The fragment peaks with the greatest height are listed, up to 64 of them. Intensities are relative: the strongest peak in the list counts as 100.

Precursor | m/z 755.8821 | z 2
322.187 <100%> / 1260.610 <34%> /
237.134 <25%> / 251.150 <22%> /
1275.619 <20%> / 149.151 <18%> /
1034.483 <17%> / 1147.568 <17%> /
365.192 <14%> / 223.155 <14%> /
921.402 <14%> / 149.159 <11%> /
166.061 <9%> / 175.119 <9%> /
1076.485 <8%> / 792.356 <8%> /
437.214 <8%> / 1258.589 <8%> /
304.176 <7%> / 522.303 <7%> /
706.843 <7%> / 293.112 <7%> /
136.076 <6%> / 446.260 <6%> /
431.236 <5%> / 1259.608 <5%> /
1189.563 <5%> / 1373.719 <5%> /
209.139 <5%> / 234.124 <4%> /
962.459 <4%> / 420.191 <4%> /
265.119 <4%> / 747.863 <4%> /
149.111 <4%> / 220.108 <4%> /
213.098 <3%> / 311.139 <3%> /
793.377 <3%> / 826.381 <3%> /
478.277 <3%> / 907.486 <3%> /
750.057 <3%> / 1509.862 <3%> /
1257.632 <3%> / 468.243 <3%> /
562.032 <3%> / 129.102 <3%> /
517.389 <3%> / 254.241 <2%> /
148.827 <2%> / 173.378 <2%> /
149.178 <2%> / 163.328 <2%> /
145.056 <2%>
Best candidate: HLALNSELSDQAGR - 99%
Chemical formula: C62H103N21O23
Theoretical neutral mass: 1509.7536 Da
Intensity explained: 43%
Backbone bonds with an ion: 7 of 13
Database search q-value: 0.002
Source protein: Zinc transporter ZIP12 (SLC39A12, Q504Y0)
Position in protein: 489-502
Protein's organism: Homo sapiens
Specificity: one end was not made by the enzyme
Ion assignments: 175.12: y1, 223.16: a2, 251.15: b2, 304.18: b3-18, 322.19: b3, 431.24: y4, 962.46: y9, 1076.49: y10, 1189.56: y11, 1260.61: y12, 1373.72: y13

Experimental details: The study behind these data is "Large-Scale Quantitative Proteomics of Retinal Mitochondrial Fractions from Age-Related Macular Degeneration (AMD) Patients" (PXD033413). Sample source (organism): Homo sapiens. Experimental condition: material: retinal pigment epithelium, organelle-enriched fraction; clinical group: no AMD (Minnesota Grading System stage 1). The peptides come from proteins digested with trypsin. The experiment used Orbitrap Fusion Lumos as its mass spectrometer.